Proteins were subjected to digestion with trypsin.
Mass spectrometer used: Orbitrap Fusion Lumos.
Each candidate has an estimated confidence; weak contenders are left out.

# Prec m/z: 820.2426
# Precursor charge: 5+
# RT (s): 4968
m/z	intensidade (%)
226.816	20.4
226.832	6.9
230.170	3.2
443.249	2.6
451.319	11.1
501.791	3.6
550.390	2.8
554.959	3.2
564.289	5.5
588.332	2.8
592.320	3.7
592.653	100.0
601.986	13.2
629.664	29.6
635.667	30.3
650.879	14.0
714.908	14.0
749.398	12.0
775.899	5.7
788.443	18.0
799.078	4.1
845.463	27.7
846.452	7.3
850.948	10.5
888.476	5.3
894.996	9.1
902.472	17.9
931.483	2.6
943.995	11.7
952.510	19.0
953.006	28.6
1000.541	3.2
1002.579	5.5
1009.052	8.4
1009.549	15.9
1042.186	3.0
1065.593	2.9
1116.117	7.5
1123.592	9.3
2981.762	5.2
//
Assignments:
m/z 451.319: y1 +K(tmtpro)
m/z 550.390: y2 +V
m/z 1002.579: y6
m/z 501.791: y6++
m/z 650.879: y9++ +AAR
m/z 714.908: y10++ +Q
m/z 788.443: y11++ +F
m/z 845.463: y12++ +N
m/z 894.996: y13++ +V
m/z 952.510: y14++ +D
m/z 1009.052: y15++ +L
m/z 1065.593: y16++ +L
m/z 1116.117: y17++ +T
m/z 588.332: b7++
m/z 943.995: y14-NH3++
m/z 1000.541: y15-NH3++
m/z 443.249: int(TLLD)
m/z 953.006: y14++ iso1
m/z 1009.549: y15++ iso1
Best candidate: (tmtpro)-ELEETIRPYNM(ox)GITLLDVNFQAARPPEEVK(tmtpro) (high)
Mods: a TMTpro tag on the N-terminus, oxidation on M11 and a TMTpro tag on K30
Molecular formula: C170[13C]14H296N42[15N]4O56S
Calculated monoisotopic mass: 4096.1800 Da
Precursor error: -0.8 ppm
Intensity explained: 41%
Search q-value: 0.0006
Stretches of unproven order: E1-R7, P8-I13, A22-R24, P25-E28